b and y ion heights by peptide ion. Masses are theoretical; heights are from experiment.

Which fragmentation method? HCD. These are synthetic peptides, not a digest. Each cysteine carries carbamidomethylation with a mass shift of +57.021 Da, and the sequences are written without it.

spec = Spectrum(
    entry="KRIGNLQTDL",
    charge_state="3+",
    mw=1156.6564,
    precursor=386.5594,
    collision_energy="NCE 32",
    mz=[132.10, 247.13, 285.20, 341.72, 398.29, 405.75, 455.31, 456.27, 513.79, 569.35, 682.44, 810.49],
    intensity=[999, 170, 80, 480, 30, 170, 90, 30, 120, 609, 380, 160],
    ion=["y1", "y2", "b2", "b6^2", "b3", "b7^2", "b4", "b8^2", "b9^2", "b5", "b6", "b7"]
)

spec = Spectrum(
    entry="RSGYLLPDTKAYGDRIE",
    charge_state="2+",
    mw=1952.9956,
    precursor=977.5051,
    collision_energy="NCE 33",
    mz=[244.14, 301.16, 417.25, 464.23, 577.31, 589.29, 601.83, 632.81, 683.36, 690.39, 752.36, 769.39, 787.45, 823.39, 847.44, 899.45, 902.47, 903.98, 951.49, 1003.52, 1052.54, 1131.62, 1202.65, 1264.62, 1365.72, 1377.70, 1422.74, 1490.78, 1537.76, 1710.87, 1797.90],
    intensity=[30, 20, 569, 30, 80, 40, 30, 60, 30, 290, 50, 20, 20, 70, 579, 20, 999, 190, 60, 50, 829, 100, 50, 280, 30, 60, 20, 40, 180, 30, 30],
    ion=["b2", "b3", "y3", "b4", "b5", "y5", "b11^2", "y11^2", "b12^2", "b6", "y6", "b14^2", "b7", "y7", "b15^2", "y16^2", "b8", "b16^2", "y8", "b9", "y9", "b10", "b11", "y11", "b12", "y12", "b13", "y13", "b14", "y15", "y16"]
)

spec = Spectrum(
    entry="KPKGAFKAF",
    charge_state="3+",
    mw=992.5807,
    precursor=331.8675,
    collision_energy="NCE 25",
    mz=[166.09, 226.15, 237.12, 256.65, 315.19, 365.22, 379.24, 384.72, 414.76, 433.25, 482.31, 512.29, 583.32, 629.38, 640.35, 768.44],
    intensity=[230, 170, 80, 20, 30, 100, 20, 150, 30, 999, 20, 110, 20, 130, 280, 120],
    ion=["y1", "b2", "y2", "y4^2", "b6^2", "y3", "b7^2", "y7^2", "b8^2", "y8^2", "b5", "y4", "y5", "b6", "y6", "y7"]
)

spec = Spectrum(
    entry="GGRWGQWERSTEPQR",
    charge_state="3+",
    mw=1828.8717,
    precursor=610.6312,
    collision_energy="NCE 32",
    mz=[115.05, 175.12, 271.15, 400.23, 437.23, 479.22, 501.75, 514.25, 529.27, 557.27, 594.79, 600.79, 630.32, 642.31, 651.31, 687.33, 715.83, 717.35, 764.36, 780.37, 828.39, 957.43],
    intensity=[30, 390, 150, 579, 190, 30, 50, 30, 70, 140, 90, 30, 100, 160, 80, 360, 999, 210, 50, 400, 340, 90],
    ion=["b2", "y1", "b3", "y3", "y7^2", "b8^2", "y8^2", "b5", "y4", "b9^2", "y9^2", "b10^2", "y5", "b6", "b11^2", "y11^2", "b12^2", "y6", "b13^2", "y12^2", "b7", "b8"]
)

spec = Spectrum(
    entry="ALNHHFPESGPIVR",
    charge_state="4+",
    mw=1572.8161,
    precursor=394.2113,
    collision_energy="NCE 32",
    mz=[175.12, 185.13, 242.67, 271.18, 274.19, 287.15, 360.68, 387.27, 409.21, 436.23, 473.73, 484.32, 517.25, 541.35, 545.76, 573.29, 594.28, 628.38, 720.36, 757.42, 946.45],
    intensity=[470, 50, 240, 10, 999, 20, 170, 819, 80, 40, 160, 220, 70, 50, 210, 290, 10, 60, 440, 20, 10],
    ion=["y1", "b2", "y4^2", "y5^2", "y2", "b5^2", "b6^2", "y3", "b7^2", "b4", "b8^2", "y4", "b9^2", "y5", "b10^2", "b5", "b11^2", "y6", "b6", "y7", "b8"]
)

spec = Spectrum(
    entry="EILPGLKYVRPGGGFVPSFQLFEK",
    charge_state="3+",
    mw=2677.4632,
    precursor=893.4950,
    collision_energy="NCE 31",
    mz=[147.11, 243.13, 276.16, 356.22, 423.22, 498.26, 510.29, 536.31, 623.38, 664.37, 755.39, 792.95, 811.43, 842.48, 882.98, 898.47, 934.53, 964.51, 995.52, 1008.06, 1028.55, 1072.09, 1085.10, 1094.59, 1113.61, 1128.63, 1162.13, 1202.16, 1218.68, 1266.69, 1509.77],
    intensity=[223, 999, 197, 92, 315, 118, 53, 171, 26, 79, 26, 53, 66, 171, 92, 53, 105, 368, 434, 131, 223, 105, 79, 39, 210, 66, 986, 26, 92, 39, 66],
    ion=["y1", "b2", "y2", "b3", "y3", "y8^2", "b5", "y4", "b6", "y5", "y14^2", "b15^2", "y6", "b16^2", "y16^2", "y7", "b18^2", "y17^2", "y8", "b19^2", "y18^2", "b20^2", "y19^2", "y9", "y20^2", "b21^2", "y21^2", "b22^2", "y22^2", "b23^2", "y14"]
)